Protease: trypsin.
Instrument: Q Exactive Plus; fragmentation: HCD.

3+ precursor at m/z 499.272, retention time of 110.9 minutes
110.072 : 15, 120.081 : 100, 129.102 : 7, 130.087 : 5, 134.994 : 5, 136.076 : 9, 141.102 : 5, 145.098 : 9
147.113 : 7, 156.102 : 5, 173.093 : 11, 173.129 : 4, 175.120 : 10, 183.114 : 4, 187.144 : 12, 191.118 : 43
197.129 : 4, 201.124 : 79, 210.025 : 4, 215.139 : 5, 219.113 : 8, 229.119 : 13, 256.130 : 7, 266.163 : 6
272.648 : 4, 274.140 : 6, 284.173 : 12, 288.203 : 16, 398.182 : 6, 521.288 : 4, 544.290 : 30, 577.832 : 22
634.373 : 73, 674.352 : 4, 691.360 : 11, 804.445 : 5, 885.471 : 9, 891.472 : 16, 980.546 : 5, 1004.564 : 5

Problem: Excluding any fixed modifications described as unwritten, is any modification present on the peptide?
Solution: Modifications to report: none.

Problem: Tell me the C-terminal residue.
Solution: Lysine (K)

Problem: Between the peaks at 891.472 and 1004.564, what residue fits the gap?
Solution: Gap: 113.092 | Match: leucine or isoleucine (L/I) | Residue mass: 113.084

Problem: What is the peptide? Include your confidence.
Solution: AFTATLSLFPYHK
ID confidence: 99%

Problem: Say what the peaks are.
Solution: {"120.081": "imm(F)", "201.124": "internal LS", "191.118": "a2", "544.290": "y4", "891.472": "y7", "110.072": "imm(H)", "187.144": "internal TL-CO", "284.173": "y2", "691.360": "y5", "173.093": "internal TA", "145.098": "internal TA-CO", "136.076": "imm(Y)", "219.113": "b2", "256.130": "internal TAT-H2O", "147.113": "y1", "129.102": "y1-H2O", "274.140": "internal TAT", "398.182": "internal PYH", "266.163": "y2-H2O", "804.445": "y6", "215.139": "internal TL", "1004.564": "y8", "130.087": "y1-NH3", "183.114": "internal LS-H2O", "674.352": "b7-H2O", "272.648": "y4^2", "173.129": "internal LS-CO", "197.129": "internal TL-H2O"}